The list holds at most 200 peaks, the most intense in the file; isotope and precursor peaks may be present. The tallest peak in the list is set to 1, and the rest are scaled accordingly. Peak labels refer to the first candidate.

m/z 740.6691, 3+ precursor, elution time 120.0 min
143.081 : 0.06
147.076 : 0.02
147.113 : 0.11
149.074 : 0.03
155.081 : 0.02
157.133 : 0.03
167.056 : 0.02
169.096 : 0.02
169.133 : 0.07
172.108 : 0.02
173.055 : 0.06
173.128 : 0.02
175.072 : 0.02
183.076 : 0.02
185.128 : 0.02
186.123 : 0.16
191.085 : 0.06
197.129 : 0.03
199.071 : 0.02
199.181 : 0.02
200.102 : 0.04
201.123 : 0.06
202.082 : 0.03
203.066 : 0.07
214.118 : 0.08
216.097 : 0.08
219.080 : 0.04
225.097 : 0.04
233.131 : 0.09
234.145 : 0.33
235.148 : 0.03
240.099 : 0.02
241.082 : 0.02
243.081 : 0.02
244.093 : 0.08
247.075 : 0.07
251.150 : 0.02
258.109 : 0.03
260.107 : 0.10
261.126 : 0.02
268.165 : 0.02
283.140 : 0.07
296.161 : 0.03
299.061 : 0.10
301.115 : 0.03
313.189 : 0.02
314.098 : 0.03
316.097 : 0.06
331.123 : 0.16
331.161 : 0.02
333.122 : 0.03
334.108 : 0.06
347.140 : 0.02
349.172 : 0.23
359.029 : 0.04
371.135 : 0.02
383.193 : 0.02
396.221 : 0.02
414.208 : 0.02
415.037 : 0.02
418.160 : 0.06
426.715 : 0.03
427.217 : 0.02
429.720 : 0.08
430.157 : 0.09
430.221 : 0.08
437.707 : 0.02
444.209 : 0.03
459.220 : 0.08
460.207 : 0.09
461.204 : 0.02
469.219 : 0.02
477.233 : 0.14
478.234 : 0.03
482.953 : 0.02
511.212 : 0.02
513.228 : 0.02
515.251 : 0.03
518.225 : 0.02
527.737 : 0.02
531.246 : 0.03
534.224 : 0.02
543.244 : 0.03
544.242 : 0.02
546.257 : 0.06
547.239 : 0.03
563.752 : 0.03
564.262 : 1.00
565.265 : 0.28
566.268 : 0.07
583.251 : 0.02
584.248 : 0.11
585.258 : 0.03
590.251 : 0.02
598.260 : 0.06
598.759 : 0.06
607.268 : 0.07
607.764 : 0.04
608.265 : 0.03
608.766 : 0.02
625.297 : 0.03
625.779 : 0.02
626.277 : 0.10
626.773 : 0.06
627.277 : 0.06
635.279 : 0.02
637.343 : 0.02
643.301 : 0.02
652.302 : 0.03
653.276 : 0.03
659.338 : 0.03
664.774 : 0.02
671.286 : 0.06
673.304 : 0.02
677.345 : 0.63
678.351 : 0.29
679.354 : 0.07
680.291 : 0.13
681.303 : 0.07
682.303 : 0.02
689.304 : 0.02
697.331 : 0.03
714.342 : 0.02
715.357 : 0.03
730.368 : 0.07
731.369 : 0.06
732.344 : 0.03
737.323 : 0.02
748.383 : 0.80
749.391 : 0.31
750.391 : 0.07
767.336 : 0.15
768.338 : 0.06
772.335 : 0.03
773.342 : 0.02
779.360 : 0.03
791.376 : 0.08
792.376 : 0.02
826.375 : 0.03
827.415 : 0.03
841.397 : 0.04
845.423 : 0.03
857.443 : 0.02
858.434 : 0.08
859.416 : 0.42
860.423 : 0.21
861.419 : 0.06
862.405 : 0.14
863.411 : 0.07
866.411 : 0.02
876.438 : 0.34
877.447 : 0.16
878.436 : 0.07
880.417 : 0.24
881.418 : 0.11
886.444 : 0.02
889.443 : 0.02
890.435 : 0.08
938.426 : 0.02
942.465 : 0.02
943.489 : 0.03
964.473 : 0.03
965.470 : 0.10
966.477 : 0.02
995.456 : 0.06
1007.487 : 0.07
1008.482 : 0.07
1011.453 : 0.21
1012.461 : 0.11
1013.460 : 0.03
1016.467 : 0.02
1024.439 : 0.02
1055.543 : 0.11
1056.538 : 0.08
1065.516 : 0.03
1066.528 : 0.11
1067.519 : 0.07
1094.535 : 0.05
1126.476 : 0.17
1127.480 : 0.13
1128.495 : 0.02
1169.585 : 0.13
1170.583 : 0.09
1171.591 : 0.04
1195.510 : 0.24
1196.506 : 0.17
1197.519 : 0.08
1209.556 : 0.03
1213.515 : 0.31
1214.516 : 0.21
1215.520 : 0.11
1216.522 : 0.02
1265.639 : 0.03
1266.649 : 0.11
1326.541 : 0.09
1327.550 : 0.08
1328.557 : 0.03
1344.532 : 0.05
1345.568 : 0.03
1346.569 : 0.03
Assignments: 147.11 y1, 234.15 y2, 349.17 y3, 477.23 y4, 564.26 y5, 677.35 y6, 748.38 y7, 876.44 y8, 1007.49 y9, 1094.54 y10, 1209.56 y11, 173.06 b2, 301.12 b3, 430.16 b4, 543.24 b5, 680.29 b6, 767.34 b7, 880.42 b8, 1011.45 b9, 1126.48 b10, 563.75 b10^2, 1213.52 b11, 607.27 b11^2, 1344.53 b12, 772.34 b14^2, 331.16 y3-H2O, 459.22 y4-H2O, 460.21 y4-NH3, 546.26 y5-H2O, 547.24 y5-NH3, 659.34 y6-H2O, 730.37 y7-H2O, 858.43 y8-H2O, 859.42 y8-NH3, 429.72 y8-H2O^2, 862.41 b8-H2O, 1195.51 b11-H2O, 598.26 b11-H2O^2, 1326.54 b12-H2O, 652.30 a6, 157.13 int(AI-CO), 172.11 int(QA-CO), 173.13 int(SL-CO), 175.07 int(DS-CO), 185.13 int(AI), 191.09 int(SM-CO), 200.10 int(QA), 201.12 int(SL), 203.07 int(DS), 216.10 int(SQ), 219.08 int(SM), 225.10 int(HS), 240.10 int(QE-H2O), 244.09 int(DQ), 247.08 int(MD), 251.15 int(IH), 258.11 int(QE), 260.11 int(MQ), 313.19 int(QAI), 316.10 int(MDS-H2O), 331.12 int(SQD), 334.11 int(MDS), 347.14 int(SMQ), 444.21 int(ISQD), 469.22 int(HSLM), 235.15 y2 M+1, 430.22 y8-H2O^2 M+1, 478.23 y4 M+1, 565.27 y5 M+1, 566.27 y5 M+2, 598.76 b11-H2O^2 M+1, 607.76 b11^2 M+1, 608.27 b11^2 M+2, 608.77 b11^2 M+3, 678.35 y6 M+1, 679.35 y6 M+2, 731.37 y7-H2O M+1, 749.39 y7 M+1, 750.39 y7 M+2, 768.34 b7 M+1, 860.42 y8-NH3 M+1, 861.42 y8-NH3 M+2, 863.41 b8-H2O M+1, 877.45 y8 M+1, 881.42 b8 M+1, 1012.46 b9 M+1, 1013.46 b9 M+2, 1127.48 b10 M+1, 1196.51 b11-H2O M+1, 1197.52 b11-H2O M+2, 1214.52 b11 M+1, 1215.52 b11 M+2, 1216.52 b11 M+3, 1327.55 b12-H2O M+1, 1328.56 b12-H2O M+2
Candidate sequences:
* GDQEIHSLMDSMQAISQDSK, confident
Chemical formula: C89H146N26O36S2
Precursor error: +0.9 ppm
Share of listed intensity explained: 73%
Source protein: Methyl-accepting chemotaxis protein (mcpA, Q6URH8)
Residues: 254-273
Protein's organism: Bdellovibrio bacteriovorus
Order not shown by the fragments: G1-D2

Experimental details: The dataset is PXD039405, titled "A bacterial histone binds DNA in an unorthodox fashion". Experimental condition: organism: Bdellovibrio bacteriovorus; material: cells; extract: whole cell extract; method: Q Exactive, HCD, 120 min gradient. The enzyme used for digestion was trypsin. Fragment ions were generated by HCD.